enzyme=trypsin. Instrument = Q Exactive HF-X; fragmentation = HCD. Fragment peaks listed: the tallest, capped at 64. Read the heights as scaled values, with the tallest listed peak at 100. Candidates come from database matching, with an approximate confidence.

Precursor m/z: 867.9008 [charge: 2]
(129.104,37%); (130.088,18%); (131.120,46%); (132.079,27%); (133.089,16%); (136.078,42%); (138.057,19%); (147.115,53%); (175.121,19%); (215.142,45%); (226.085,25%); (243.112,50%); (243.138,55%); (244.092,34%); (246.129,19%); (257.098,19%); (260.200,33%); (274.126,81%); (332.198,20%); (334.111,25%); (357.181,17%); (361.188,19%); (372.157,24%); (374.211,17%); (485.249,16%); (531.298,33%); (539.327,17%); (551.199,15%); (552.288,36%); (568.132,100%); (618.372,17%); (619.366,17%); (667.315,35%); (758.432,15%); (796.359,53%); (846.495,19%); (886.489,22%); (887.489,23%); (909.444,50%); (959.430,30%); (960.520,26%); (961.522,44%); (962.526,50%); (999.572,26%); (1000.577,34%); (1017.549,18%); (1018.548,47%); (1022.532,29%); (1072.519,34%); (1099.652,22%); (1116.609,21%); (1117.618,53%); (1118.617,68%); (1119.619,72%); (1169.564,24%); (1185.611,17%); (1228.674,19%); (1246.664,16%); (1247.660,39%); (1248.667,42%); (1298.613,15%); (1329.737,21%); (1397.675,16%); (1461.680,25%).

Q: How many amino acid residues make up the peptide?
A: 14 residues long.

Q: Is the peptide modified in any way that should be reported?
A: Yes. Present: carbamidomethylation on C2, oxidation on M5 and deamidation on N9.

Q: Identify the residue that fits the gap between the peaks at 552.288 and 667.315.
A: Spacing 115.027 -> asparagine (N) with deamidation, residue mass 115.027.

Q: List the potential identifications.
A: {"LC[+57.0215]YEM[+15.9949]LLEN[+0.9840]GYNAK": "very strong"}

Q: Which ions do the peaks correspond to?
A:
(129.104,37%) y1-18; (130.088,18%) y1-17; (131.120,46%) none; (132.079,27%) none; (133.089,16%) none; (136.078,42%) imm(Y); (138.057,19%) none; (147.115,53%) y1; (175.121,19%) none; (215.142,45%) none; (226.085,25%) none; (243.112,50%) none; (243.138,55%) none; (244.092,34%) none; (246.129,19%) a2; (257.098,19%) none; (260.200,33%) none; (274.126,81%) b2; (332.198,20%) y3; (334.111,25%) none; (357.181,17%) none; (361.188,19%) none; (372.157,24%) none; (374.211,17%) none; (485.249,16%) none; (531.298,33%) none; (539.327,17%) none; (551.199,15%) none; (552.288,36%) y5; (568.132,100%) none; (618.372,17%) none; (619.366,17%) none; (667.315,35%) y6; (758.432,15%) none; (796.359,53%) y7; (846.495,19%) none; (886.489,22%) none; (887.489,23%) none; (909.444,50%) y8; (959.430,30%) none; (960.520,26%) none; (961.522,44%) none; (962.526,50%) none; (999.572,26%) none; (1000.577,34%) none; (1017.549,18%) none; (1018.548,47%) none; (1022.532,29%) y9; (1072.519,34%) none; (1099.652,22%) none; (1116.609,21%) none; (1117.618,53%) none; (1118.617,68%) none; (1119.619,72%) none; (1169.564,24%) y10; (1185.611,17%) none; (1228.674,19%) none; (1246.664,16%) none; (1247.660,39%) none; (1248.667,42%) none; (1298.613,15%) y11; (1329.737,21%) none; (1397.675,16%) y12-64; (1461.680,25%) y12.

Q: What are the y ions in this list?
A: y1, y3, y5, y6, y7, y8, y9, y10, y11 and y12.

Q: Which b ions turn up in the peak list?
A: b2.

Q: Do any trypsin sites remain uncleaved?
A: None were missed.

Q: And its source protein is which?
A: Glycerol dehydrogenase (MX635_09215, A0AAW8RED7, Carnobacterium divergens), residues 215 to 228 (other genes whose proteins hold it: 1).